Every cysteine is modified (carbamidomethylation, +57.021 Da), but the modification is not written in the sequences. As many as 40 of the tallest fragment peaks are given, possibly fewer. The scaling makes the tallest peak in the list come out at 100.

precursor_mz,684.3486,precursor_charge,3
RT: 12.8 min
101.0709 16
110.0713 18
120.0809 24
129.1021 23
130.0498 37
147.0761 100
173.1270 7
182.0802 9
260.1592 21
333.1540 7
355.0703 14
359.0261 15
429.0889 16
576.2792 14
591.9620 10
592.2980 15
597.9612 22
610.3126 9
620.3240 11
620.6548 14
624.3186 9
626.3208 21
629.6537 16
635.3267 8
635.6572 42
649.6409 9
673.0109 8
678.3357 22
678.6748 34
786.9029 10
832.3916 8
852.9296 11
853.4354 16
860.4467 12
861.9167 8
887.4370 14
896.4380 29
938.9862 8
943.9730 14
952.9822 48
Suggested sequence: FGQKDQQHTKSKGSFSIQ (probable)
Mods: none | Chemical formula: C89H139N27O29 | Calculated mass: 2050.0232 Da | Matched intensity: 59% | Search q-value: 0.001 | Protein match: Semenogelin-2 (SEMG2, Q02383) | Protein positions: 49-66 | Taxon: Homo sapiens | Observed mass: 2050.024 Da | Termini: one end was not made by the enzyme | Order not shown by the fragments: G2-Q3, K4-D5, H8-K10, S11-F15
Ion assignments: 147.0761 y1 | 952.9822 b17 2+ | 130.0498 y1-NH3 | 678.6748 p-NH3 3+ | 896.4380 b16 2+ | 120.0809 immonium F | 678.3357 p-H2O 3+ | 260.1592 y2 | 110.0713 immonium H | 101.0709 immonium Q | 853.4354 y8 | 943.9730 b17-H2O 2+ | 887.4370 b16-H2O 2+ | 576.2792 b5 | 852.9296 b15 2+ | 635.3267 y17 3+ | 832.3916 b7 | 333.1540 b3

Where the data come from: The sample is from Homo sapiens. Sample details: material: sperm; extract: acid-extracted protamines, gel bands of protamine 1 and 2. Proteins were proteolysed with chymotrypsin. The data come from Orbitrap Fusion Lumos.